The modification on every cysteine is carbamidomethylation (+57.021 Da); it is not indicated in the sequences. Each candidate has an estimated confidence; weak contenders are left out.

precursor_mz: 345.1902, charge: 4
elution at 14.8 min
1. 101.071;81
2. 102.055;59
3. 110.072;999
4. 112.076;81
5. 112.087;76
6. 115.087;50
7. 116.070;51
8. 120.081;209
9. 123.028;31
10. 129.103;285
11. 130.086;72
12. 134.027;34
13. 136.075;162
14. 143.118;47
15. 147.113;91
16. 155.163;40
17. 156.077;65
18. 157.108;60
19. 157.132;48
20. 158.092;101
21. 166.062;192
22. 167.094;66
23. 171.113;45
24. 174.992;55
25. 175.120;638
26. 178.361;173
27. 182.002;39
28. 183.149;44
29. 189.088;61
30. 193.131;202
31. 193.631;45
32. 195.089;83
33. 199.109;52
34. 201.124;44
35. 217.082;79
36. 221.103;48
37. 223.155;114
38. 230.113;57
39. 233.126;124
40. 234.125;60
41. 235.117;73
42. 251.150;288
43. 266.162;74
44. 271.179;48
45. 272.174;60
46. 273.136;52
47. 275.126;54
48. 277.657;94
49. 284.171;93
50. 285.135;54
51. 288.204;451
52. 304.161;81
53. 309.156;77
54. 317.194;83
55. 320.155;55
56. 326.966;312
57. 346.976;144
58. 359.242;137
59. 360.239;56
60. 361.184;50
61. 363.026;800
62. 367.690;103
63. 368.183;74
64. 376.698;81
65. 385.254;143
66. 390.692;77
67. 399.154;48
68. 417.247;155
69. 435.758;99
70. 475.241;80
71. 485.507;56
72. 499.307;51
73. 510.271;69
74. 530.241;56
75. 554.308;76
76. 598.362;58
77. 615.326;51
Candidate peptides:
- LHTQYHVNPLR [firm]
Mods: none
Monoisotopic mass: 1376.7313 Da
Precursor error: +0.3 ppm
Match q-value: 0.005
Identified fragments: 110.07 [immonium H], 175.12 [y1], 288.20 [y2], 251.15 [b2], 193.13 [y3++], 136.08 [immonium Y], 385.25 [y3], 223.16 [a2], 158.09 [y1-NH3], 101.07 [immonium Q], 390.69 [b6++], 112.09 [immonium R-NH3], 157.11 [y1-H2O], 598.36 [y5], 499.31 [y4], 271.18 [y2-NH3], 193.63 [y3++ isotope]

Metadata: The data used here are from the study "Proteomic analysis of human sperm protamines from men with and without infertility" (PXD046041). Taxon: Homo sapiens. The sample: material: sperm; extract: acid-extracted protamines, gel bands of protamine 1 and 2. Proteolysis: trypsin. The instrument was Orbitrap Fusion Lumos.